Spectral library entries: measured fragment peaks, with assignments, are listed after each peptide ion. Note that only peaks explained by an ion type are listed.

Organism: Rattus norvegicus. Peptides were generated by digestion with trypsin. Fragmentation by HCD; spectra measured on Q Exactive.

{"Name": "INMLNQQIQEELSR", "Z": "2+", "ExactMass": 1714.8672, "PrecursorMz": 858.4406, "peakList": [[175.119, 0.154, "y1+"], [200.139, 0.067, "a2+"], [211.108, 0.099, "b2-NH3+"], [228.134, 1.000, "b2+"], [243.109, 0.077, "internal NQ"], [243.133, 0.064, "internal EL"], [246.090, 0.100, "internal NM"], [262.151, 0.192, "y2+"], [342.146, 0.042, "b3-NH3+"], [359.175, 0.564, "b3+"], [375.234, 0.153, "y3+"], [484.252, 0.078, "internal LNQQ"], [504.276, 0.209, "y4+"], [569.276, 0.098, "b5-NH3+"], [633.321, 0.232, "y5+"], [743.366, 0.086, "y6-H2O+"], [744.356, 0.115, "y6-NH3+"], [761.377, 0.511, "y6+"], [825.391, 0.071, "b7-NH3+"], [874.464, 0.576, "y7+"], [984.508, 0.104, "y8-H2O+"], [985.506, 0.127, "y8-NH3+"], [1002.523, 0.493, "y8+"], [1113.559, 0.122, "y9-NH3+"], [1130.584, 0.364, "y9+"], [1227.601, 0.214, "y10-NH3+"], [1244.622, 0.922, "y10+"], [1340.669, 0.072, "y11-NH3+"], [1357.696, 0.369, "y11+"], [1488.759, 0.164, "y12+"]]}
Confidence: 99%